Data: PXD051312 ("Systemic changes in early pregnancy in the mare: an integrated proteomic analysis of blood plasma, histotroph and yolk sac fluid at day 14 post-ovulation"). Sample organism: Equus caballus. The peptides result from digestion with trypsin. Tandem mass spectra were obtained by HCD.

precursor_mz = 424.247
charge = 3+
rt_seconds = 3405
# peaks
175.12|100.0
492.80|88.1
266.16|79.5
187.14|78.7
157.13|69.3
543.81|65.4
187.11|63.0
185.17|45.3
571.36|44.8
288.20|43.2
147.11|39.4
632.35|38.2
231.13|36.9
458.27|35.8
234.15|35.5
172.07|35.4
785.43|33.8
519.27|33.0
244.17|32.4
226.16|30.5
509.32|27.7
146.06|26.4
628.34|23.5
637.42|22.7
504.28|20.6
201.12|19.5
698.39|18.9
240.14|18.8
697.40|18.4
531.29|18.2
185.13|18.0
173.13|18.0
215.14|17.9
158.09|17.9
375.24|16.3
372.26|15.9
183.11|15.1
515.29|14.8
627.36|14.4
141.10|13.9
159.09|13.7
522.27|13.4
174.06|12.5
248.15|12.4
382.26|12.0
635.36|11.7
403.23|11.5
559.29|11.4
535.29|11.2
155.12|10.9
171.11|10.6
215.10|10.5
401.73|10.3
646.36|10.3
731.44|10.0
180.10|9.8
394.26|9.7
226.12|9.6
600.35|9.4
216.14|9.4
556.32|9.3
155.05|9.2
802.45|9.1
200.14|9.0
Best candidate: ALGNLSAALRER - secure
Mods: none
Molecular formula: C53H95N19O17
Calculated monoisotopic mass: 1269.7153 Da
Intensity explained: 27%
Cleavages seen: 7 of 11
From protein: 2'-5'-oligoadenylate synthase 3 (OAS3, A0A3Q2HTX9)
Location: 32-43
Organism: Equus caballus
Assignments: a2 at 157.13; y1-NH3 at 158.09; y1 at 175.12; b2 at 185.13; y7^2 at 401.73; y8^2 at 458.27; y9^2 at 515.29; y10-NH3^2 at 535.29; y10^2 at 543.81; y4-NH3 at 556.32; y11^2 at 600.35; y5-NH3 at 627.36; y6-H2O at 697.40; b8 at 698.39; y7-NH3 at 785.43; y7 at 802.45